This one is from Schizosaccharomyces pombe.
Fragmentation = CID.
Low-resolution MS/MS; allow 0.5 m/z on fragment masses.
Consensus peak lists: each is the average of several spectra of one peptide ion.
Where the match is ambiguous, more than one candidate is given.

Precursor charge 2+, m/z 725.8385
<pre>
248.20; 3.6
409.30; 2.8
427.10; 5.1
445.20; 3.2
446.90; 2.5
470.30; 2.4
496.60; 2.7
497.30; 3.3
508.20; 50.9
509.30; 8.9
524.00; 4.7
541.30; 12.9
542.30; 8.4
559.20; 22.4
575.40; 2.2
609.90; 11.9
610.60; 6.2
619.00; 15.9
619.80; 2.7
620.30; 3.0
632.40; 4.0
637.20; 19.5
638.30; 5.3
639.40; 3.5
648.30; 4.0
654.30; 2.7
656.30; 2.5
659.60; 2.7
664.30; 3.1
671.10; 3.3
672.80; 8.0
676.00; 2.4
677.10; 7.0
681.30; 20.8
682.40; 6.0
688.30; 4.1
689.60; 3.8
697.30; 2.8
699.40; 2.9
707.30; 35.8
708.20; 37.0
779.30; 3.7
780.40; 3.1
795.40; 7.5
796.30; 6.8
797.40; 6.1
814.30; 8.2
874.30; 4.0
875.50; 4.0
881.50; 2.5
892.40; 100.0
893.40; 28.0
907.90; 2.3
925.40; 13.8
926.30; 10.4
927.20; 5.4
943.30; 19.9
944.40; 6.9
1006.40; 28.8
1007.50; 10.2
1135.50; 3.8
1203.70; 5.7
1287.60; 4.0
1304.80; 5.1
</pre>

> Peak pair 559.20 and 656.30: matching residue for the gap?
Observed difference: 97.10. Matching residue: proline (P). Residue mass: 97.05.

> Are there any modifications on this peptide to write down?
No modifications to list.

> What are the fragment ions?
y2 +TK = 248.20, y4 +PY = 508.20, y5 +E = 637.20, y6 +A = 708.20, y7 +S = 795.40, y8 +P = 892.40, y9 +N = 1006.40, y10 +E = 1135.50, y11 2+ +T = 619.00, b4 = 445.20, b5 +N = 559.20, b6 +P = 656.30, b8 +SA = 814.30, b9 +E = 943.30, y5-NH3 = 620.30, y8-H2O = 874.30, y11-H2O 2+ = 609.90, b4-H2O = 427.10, b5-H2O = 541.30, b9-H2O = 925.40, y4 M+1 = 509.30, y8 M+1 = 893.40, b9 M+1 = 944.40, y9 M+1 = 1007.50

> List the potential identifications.
VDTENPSAEPYTK (almost certain, 99%)

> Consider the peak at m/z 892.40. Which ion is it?
At m/z 892.40: y8, corresponding to the last 8 residues (PSAEPYTK), charge 1+.